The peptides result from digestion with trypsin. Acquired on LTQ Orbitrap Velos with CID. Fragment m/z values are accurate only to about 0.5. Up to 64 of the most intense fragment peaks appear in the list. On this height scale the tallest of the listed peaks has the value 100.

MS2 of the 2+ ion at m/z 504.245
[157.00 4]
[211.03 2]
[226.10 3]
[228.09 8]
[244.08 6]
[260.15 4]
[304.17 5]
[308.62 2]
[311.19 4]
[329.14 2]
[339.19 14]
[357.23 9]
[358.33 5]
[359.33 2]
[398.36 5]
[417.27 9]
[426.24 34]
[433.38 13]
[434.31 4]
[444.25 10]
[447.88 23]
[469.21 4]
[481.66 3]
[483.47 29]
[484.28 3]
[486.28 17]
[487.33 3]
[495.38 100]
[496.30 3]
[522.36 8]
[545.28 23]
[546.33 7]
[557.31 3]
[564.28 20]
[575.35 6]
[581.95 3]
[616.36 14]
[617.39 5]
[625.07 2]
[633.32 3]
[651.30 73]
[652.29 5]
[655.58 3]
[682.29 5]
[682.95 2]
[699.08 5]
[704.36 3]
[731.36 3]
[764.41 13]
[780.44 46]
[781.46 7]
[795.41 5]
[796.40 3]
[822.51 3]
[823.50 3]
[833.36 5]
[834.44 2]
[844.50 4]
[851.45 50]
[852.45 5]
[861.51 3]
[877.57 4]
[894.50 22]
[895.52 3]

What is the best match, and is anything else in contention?
GVSLSMEER (confidence 99%)

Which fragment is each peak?
b3-H2O+ 226.10 | b3+ 244.08 | y2+ 304.17 | b4-H2O+ 339.19 | b4+ 357.23 | y7-H2O++ 417.27 | y7++ or b5-H2O+ 426.24 | y3+ 433.38 | y3+ 13C 434.31 | b5+ 444.25 | precursor-H2O++ 495.38 | b6-H2O+ 557.31 | y4+ 564.28 | b6+ 575.35 | y5-H2O+ 633.32 | y5+ 651.30 | y5+ 13C 652.29 | b7+ 704.36 | y6+ 764.41 | y7+ 851.45 | y7+ 13C 852.45

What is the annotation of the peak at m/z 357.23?
The annotation at m/z 357.23 is b4+, which stands for the first 4 residues (GVSL), charge 1+.